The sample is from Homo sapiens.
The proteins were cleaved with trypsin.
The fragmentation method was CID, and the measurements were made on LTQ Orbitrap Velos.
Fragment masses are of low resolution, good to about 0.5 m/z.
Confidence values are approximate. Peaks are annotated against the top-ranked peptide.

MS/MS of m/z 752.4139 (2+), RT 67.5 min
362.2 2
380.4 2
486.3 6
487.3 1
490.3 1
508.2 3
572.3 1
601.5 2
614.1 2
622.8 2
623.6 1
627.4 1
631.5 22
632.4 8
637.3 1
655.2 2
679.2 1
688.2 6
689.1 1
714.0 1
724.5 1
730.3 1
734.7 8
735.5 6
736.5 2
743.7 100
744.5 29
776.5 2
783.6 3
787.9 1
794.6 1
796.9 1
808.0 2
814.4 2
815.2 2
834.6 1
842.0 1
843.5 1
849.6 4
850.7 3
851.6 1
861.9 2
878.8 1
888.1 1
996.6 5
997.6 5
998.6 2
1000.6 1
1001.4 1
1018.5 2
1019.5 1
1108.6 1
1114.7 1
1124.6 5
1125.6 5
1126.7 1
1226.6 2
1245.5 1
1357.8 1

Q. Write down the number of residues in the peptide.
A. It has 12 residues.

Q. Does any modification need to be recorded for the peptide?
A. Modifications to report: none.

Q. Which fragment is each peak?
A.
y4	486.3
y7 +TFD	849.6
y8 +F	996.6
y9 +Q	1124.6
y10²⁺ +H	631.5
b4	508.2
b5 +F	655.2
b8 +TFD	1018.5
precursor-H2O²⁺	743.7
y4 iso1	487.3
b8 iso1	1019.5

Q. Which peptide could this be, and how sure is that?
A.
1) ELHQFTFDLLIK (confident, 99%)

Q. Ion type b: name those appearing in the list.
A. b4, b5 and b8.

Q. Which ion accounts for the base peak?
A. m/z 743.7 is assigned as precursor-H2O²⁺, that is, the whole peptide after loss of water.